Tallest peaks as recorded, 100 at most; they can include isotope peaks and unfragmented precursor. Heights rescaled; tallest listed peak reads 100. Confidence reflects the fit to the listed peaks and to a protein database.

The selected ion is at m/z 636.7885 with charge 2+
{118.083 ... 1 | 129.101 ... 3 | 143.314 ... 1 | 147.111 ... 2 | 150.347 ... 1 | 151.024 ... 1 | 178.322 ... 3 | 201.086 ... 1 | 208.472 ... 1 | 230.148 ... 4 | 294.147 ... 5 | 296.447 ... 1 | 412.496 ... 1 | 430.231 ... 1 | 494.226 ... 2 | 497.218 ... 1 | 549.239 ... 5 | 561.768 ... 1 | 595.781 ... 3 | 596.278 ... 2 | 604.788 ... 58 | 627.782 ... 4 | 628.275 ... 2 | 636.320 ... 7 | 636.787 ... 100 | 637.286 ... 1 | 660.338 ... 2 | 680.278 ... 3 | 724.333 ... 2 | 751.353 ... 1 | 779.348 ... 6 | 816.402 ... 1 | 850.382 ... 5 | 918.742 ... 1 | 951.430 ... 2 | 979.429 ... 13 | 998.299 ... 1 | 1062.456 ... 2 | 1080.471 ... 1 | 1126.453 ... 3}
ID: RYNDMVAEM[Oxidation]K
Conf.: 0.99
Other possibilities: none in contention
Molecular formula: C52H85N15O18S2
Precursor mass error: -1.1 ppm
Share of listed intensity explained: 89%
Bonds covered: 6 of 9
Order not shown by the fragments: R1-D4
Peak identities:
129.101 → y1-H2O
147.111 → y1
230.148 → y2-CH4SO
294.147 → y2
430.231 → y4-CH4SO
494.226 → y4
549.239 → b4
604.788 → p-CH4SO++
627.782 → p-H2O++
628.275 → p-NH3++
636.787 → p++
637.286 → p++ M+1
660.338 → y6-CH4SO
680.278 → b5
724.333 → y6
751.353 → a6
779.348 → b6
850.382 → b7
951.430 → a8
979.429 → b8
1062.456 → b9-CH4SO
1126.453 → b9

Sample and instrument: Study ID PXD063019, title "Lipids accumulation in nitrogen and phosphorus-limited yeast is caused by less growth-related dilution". The study covers Yarrowia lipolytica and Rhodotorula toruloides. Sample conditions: strain: IFO0880; material: cells; method: label-free data-dependent acquisition, Orbitrap Fusion Lumos. Digestion enzyme: trypsin. Fragment ions were generated by HCD.